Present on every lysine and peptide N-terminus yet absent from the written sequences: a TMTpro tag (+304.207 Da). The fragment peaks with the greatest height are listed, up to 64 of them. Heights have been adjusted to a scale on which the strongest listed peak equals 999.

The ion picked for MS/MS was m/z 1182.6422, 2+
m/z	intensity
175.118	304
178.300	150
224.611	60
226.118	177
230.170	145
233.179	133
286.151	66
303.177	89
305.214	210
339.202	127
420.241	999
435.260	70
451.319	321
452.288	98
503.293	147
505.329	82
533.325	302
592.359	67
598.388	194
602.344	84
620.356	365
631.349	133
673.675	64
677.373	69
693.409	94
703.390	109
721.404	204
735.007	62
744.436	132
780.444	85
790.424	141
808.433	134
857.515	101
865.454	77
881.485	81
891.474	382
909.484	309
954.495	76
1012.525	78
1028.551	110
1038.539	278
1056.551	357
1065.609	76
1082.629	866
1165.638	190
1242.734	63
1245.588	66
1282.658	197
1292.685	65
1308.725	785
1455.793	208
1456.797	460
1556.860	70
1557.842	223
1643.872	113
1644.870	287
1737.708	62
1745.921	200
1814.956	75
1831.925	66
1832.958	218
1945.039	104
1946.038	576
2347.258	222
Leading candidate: DLSTSTFPEPQLLQSIQR
Certainty: high, 99%
Modifications: only the fixed ones
Theoretical neutral mass: 2363.2657 Da
Error: +1.7 ppm
Bonds covered: 14 of 17
Neutral mass: 2363.270 Da
Order not shown by the fragments: P8-E9, P10-Q11, S15-I16
Peak annotations:
y1	175.118
internal-PQ	226.118
y2-NH3	286.151
y2	303.177
cleaved tag	305.214
internal-PQL	339.202
b1	420.241
internal-PQLL	452.288
y4	503.293
a2	505.329
b2	533.325
a3	592.359
b3-H2O	602.344
b3	620.356
y5	631.349
a4	693.409
b4-H2O	703.390
b4	721.404
y6	744.436
a5	780.444
b5-H2O	790.424
b5	808.433
y7	857.515
a6	881.485
b6-H2O	891.474
b6	909.484
a7	1028.551
b7-H2O	1038.539
b7	1056.551
y9-NH3	1065.609
y9	1082.629
b9	1282.658
y11	1308.725
y12	1455.793
y14	1643.872
y17	1945.039

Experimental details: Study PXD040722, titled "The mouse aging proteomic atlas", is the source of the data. Organism of origin: Mus musculus. Experimental condition: strain: C57BL/6J; genotype: wild type; mixed in run: ages 6, 15, 24 and 30 months. The proteins were cleaved with trypsin. MS/MS acquired on Orbitrap Fusion Lumos.